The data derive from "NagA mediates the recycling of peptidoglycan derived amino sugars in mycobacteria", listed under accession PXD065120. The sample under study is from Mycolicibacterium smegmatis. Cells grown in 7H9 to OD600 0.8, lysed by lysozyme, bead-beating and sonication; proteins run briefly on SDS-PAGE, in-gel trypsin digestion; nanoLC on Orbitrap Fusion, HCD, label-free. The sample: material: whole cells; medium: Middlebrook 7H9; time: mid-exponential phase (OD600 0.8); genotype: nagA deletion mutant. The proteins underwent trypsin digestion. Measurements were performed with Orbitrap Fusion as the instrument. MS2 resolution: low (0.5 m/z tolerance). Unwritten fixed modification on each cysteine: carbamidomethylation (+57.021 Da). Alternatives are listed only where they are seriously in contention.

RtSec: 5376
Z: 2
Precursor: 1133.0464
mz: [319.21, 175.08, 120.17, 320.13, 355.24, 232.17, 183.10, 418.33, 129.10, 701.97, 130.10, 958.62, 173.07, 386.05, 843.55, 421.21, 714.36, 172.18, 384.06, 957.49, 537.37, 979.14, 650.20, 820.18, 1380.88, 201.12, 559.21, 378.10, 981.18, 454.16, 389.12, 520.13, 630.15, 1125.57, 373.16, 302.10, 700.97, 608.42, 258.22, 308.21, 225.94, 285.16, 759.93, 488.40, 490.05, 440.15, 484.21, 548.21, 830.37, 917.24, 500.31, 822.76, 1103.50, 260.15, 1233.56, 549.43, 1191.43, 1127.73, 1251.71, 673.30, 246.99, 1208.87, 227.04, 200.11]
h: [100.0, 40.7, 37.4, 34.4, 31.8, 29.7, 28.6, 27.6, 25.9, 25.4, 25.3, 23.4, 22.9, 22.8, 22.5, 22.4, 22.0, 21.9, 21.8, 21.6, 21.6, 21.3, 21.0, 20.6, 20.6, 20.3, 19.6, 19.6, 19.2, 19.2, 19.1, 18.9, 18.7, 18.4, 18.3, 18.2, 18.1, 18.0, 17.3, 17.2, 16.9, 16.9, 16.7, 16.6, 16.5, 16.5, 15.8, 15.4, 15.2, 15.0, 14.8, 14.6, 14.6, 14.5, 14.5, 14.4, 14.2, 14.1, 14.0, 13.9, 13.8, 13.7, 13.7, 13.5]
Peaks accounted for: immonium F = 120.17 | y1-H2O = 129.10 | b2 = 172.18 | b3-NH3 = 302.10 | b3 = 319.21 | y3 = 355.24 | b4 = 418.33 | y4 = 484.21 | a5 = 537.37 | y6 = 714.36 | y15 2+ = 822.76 | y7 = 843.55
Match: NGFVFGEAGALM[Oxidation]VIETEEHAK
Est. probability: 0.90
Mods: oxidation on M12
Molecular formula: C100H153N25O33S
Monoisotopic mass: 2264.0783 Da
Precursor mass error: -0.0 ppm
Bond coverage: 8 of 20
Protein: 3-oxoacyl-[acyl-carrier-protein] synthase 2 (MSMEG_4328, A0R0B5)
Location: 235-255
Species: Mycolicibacterium smegmatis
Residues the ladder does not order: N1-G2, F5-G6, E7-I14, T16-E17, H19-K21